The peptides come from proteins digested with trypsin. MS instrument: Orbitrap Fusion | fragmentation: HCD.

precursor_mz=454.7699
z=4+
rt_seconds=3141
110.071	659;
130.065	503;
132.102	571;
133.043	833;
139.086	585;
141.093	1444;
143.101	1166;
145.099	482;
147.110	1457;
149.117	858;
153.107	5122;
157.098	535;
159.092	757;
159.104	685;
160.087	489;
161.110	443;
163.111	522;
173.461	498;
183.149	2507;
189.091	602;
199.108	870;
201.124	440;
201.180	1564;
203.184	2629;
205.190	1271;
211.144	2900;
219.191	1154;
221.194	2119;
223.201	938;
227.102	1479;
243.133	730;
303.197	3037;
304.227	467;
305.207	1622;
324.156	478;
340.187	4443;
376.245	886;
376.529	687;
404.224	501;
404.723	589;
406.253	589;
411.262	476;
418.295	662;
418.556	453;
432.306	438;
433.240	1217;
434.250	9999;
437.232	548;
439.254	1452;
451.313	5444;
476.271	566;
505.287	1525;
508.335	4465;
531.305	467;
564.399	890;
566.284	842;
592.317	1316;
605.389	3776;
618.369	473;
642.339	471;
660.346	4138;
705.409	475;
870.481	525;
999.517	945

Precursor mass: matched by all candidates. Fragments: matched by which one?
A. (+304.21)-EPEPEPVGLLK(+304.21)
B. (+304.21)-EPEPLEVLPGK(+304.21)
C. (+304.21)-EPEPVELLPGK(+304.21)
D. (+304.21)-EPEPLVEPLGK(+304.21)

Select B ((+304.21)-EPEPLEVLPGK(+304.21)). How many b and y ions match? 5 for A, 9 for B, 7 for C and 6 for D.

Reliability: firm, 99%
Labelled peaks: 434.250 = b1, 451.313 = y1, 508.335 = y2, 340.187 = internal EPL, 660.346 = b3, 605.389 = y3, 303.197 = y3^2, 439.254 = internal PLEV, 999.517 = b6, 406.253 = a1, 870.481 = b5, 642.339 = b3-H2O, 531.305 = b2